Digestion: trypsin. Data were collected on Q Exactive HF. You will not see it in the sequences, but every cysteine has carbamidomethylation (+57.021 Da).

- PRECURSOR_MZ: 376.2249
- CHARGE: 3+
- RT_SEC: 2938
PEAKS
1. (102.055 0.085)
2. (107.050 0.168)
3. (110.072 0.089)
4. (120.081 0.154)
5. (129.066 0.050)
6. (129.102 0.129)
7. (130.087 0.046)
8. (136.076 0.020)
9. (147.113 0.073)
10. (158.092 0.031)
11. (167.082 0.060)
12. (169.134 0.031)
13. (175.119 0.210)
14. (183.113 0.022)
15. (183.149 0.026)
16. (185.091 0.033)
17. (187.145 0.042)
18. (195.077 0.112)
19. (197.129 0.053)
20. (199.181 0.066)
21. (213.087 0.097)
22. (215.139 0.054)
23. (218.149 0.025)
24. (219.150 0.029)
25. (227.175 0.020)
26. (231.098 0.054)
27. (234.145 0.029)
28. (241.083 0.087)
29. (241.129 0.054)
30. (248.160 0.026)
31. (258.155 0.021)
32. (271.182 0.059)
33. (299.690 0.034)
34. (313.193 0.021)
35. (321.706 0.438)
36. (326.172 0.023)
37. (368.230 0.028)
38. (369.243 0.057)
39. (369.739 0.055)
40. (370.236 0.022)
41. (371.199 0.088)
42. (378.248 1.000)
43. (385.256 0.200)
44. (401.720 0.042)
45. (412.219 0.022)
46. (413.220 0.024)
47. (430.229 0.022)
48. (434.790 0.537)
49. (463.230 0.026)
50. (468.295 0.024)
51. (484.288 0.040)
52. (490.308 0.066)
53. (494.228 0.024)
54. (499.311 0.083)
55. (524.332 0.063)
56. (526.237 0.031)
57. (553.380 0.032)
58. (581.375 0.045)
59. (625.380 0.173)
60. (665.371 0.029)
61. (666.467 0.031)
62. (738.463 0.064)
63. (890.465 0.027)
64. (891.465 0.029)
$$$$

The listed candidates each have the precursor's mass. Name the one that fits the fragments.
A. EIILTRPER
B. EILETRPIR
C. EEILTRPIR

C (EEILTRPIR). Series b and y, matched ions: 2 for A, 5 for B and 7 for C.

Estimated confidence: 99%
Marked peaks:
  378.248 y6^2
  434.790 y7^2
  321.706 y5^2
  175.119 y1
  385.256 y3
  625.380 y5-17
  241.083 b2-18
  102.055 a1
  499.311 y8^2
  199.181 int. IL-28
  490.308 y8-18^2
  738.463 y6-17
  524.332 y4-17
  271.182 y4^2
  369.243 y6-18^2
  369.739 y6-17^2
  215.139 int. LT
  231.098 a2
  197.129 int. LT-18
  187.145 int. LT-28
  158.092 y1-17
  368.230 y3-17
  468.295 int. LTRP
  258.155 int. TR
  313.193 y5-17^2
  227.175 int. IL